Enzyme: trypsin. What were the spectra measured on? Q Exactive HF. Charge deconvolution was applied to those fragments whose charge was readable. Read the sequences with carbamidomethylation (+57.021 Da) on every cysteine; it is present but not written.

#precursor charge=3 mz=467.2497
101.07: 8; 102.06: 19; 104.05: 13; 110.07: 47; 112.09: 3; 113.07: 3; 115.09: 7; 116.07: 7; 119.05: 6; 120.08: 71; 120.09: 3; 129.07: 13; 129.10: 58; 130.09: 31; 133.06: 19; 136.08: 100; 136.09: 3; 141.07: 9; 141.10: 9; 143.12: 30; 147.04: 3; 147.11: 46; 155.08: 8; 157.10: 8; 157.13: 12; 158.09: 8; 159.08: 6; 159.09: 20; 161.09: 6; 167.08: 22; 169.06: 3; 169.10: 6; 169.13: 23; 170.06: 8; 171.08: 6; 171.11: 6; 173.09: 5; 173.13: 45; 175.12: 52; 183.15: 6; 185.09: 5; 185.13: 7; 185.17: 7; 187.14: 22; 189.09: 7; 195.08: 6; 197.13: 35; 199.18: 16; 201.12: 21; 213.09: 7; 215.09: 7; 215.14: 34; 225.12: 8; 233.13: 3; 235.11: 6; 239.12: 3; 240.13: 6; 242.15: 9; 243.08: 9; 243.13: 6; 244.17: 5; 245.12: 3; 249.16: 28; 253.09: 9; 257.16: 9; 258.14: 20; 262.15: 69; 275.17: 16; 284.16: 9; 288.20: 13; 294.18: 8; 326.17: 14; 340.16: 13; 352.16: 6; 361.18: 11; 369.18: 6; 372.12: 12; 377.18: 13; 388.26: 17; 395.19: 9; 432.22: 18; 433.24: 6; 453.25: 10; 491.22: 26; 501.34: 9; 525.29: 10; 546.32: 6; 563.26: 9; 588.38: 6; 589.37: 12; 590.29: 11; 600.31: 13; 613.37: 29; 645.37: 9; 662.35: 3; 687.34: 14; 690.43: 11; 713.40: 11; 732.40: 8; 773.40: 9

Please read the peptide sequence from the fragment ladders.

The 3+ precursor ion, m/z 467.2497, has neutral mass 1398.727 Da.

y ladder (C-terminus first), start = water + proton (19.018):
y1 175.12: +156.10 = R
y2 262.15: +87.03 = S
y3 377.18: +115.03 = D
y4 491.22: +114.04 = N
y5 590.29: +99.07 = V
y6 687.34: +97.05 = P
The whole peptide (MH+) lies 712.39 above the last y ion, matching a gap that this step does not resolve

Reading from the N-terminal end, the b series starts at a proton (1.007):
b? 340.16: +339.15 = a gap that this step does not resolve
b? 453.25: +113.09 = L/I
b? 600.31: +147.06 = F
b? 713.40: +113.09 = L/I

These singly charged ions give only part of the sequence: <gap 339.15>LFLPVNDSR. Mass does not tell L from I, so L stands for either.

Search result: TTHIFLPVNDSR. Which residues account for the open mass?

TTH weighs 339.154, for the gap of 339.15.
The peptide's calculated mass is 1398.726 Da.

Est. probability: 99%
Fragment annotation: 175.12 = y_1, 262.15 = y_2, 377.18 = y_3, 491.22 = y_4, 590.29 = y_5, 687.34 = y_6, 340.16 = b_3, 453.25 = b_4, 600.31 = b_5, 713.40 = b_6, 158.09 = y_1-NH3, 245.12 = y_2-NH3, 185.09 = b_2-H2O, 110.07 = imm H, 112.09 = imm R-NH3, 120.08 = imm F